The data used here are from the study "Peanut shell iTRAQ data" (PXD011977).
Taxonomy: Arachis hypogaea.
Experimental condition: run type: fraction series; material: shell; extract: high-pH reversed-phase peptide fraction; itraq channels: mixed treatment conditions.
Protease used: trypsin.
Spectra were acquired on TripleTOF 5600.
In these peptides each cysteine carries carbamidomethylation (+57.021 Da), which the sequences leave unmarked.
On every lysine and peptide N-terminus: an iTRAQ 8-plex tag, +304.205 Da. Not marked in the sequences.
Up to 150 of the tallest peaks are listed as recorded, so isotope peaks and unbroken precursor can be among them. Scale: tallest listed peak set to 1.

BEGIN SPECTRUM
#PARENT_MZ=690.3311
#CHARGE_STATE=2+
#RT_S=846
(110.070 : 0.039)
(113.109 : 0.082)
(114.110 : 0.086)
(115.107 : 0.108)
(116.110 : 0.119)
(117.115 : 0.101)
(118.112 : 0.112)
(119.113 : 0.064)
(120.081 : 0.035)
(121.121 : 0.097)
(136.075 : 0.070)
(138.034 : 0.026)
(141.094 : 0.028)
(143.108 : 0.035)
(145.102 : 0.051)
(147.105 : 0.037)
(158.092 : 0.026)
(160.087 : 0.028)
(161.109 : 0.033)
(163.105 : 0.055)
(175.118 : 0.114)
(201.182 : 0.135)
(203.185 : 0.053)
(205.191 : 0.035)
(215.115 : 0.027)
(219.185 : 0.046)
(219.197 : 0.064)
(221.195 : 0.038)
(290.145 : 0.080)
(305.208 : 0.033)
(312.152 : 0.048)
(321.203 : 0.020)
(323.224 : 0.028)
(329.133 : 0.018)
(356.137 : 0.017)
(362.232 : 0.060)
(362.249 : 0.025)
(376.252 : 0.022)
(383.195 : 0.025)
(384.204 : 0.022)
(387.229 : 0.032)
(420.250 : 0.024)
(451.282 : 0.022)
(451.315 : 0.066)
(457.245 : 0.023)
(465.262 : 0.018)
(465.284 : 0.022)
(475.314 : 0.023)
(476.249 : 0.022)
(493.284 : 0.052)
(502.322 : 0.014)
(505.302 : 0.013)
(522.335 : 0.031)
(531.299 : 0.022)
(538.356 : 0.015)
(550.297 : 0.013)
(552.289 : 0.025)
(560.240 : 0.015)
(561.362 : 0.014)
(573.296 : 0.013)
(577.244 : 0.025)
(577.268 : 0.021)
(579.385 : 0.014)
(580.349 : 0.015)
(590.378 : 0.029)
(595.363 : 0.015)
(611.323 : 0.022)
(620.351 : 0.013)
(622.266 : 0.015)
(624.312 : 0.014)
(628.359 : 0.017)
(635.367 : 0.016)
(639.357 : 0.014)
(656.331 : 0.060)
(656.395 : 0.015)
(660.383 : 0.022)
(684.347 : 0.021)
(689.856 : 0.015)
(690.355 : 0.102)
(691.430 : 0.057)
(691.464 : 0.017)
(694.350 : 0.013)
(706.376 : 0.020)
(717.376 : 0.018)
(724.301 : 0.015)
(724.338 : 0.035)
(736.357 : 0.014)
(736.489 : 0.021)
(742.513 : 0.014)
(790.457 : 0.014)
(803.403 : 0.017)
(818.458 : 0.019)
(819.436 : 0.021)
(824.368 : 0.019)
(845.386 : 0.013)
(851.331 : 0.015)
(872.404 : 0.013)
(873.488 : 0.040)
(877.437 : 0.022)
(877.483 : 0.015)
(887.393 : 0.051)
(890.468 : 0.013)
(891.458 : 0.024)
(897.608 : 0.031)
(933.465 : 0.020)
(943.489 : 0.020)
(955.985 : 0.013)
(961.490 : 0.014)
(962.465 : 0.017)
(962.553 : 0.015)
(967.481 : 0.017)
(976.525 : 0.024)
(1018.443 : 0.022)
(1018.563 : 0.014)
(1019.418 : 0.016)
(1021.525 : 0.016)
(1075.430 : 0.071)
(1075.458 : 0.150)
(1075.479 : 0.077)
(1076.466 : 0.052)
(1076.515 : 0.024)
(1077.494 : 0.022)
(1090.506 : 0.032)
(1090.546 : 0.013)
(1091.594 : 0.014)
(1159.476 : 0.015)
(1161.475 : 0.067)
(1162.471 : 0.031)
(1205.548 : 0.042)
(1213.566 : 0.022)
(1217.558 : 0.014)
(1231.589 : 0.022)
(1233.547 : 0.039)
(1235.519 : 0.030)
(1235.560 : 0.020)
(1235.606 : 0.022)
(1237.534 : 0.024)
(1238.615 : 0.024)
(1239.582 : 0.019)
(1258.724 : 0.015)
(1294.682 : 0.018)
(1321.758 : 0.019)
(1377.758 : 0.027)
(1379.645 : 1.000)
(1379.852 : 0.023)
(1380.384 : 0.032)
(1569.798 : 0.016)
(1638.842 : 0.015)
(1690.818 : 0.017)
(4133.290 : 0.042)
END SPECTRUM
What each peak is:
175.118  y1 +R
290.145  y2 +D
577.268  y5 +SAE
724.338  y6 +F
887.393  y7 +Y
1018.443  y8 +M
362.232  b1 +G
656.331  b3 +MY
803.403  b4 +F
961.490  b6 +SA
1090.506  b7 +E
1205.548  b8 +D
158.092  y1-NH3
560.240  y5-NH3
465.284  a2
1379.645  parent
136.075  immonium Y
113.109  tag reporter
114.110  tag reporter
115.107  tag reporter
116.110  tag reporter
117.115  tag reporter
118.112  tag reporter
119.113  tag reporter
121.121  tag reporter
Matches:
- GMYFSAEDR, probability 0.99
Formula: C53[13C]7H90N15[15N]O19S | Order not shown by the fragments: S5-A6